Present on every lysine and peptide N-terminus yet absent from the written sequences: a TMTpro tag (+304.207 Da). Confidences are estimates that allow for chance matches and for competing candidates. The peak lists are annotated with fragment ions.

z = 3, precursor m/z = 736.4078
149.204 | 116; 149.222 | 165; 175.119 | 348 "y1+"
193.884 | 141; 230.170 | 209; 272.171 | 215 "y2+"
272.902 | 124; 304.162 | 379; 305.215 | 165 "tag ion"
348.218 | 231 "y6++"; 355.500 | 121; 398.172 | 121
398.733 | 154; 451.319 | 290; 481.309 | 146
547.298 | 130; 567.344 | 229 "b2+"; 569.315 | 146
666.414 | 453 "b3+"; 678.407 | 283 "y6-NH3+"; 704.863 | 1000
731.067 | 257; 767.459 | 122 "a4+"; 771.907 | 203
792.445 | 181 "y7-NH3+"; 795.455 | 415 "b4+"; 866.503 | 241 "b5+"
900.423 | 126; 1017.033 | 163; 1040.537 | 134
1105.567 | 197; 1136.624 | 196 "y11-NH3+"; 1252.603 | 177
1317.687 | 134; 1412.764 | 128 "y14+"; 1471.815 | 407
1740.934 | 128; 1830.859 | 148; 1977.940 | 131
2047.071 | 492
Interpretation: YVVEATSGSSLNPGLRPR
Probability correct: 90%
Modified residues: only the fixed ones
Matched intensity: 35%
Cleavages seen: 7 of 17
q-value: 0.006
Protein match: Synaptopodin 2-like protein (Synpo2l, Q8BWB1)
Position in protein: 769-786
Species: Mus musculus
Residues the ladder does not order: Y1-V2, T6-N12, P13-R16

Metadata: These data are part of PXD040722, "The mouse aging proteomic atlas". The sample is from Mus musculus. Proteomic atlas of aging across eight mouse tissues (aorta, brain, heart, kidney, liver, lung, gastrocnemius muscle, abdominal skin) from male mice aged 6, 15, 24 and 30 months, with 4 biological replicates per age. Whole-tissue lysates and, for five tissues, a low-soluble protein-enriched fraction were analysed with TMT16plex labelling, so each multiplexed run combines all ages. Experimental condition: strain: C57BL/6J; genotype: wild type; mixed in run: ages 6, 15, 24 and 30 months. enzyme=trypsin. The instrument was Orbitrap Fusion Lumos.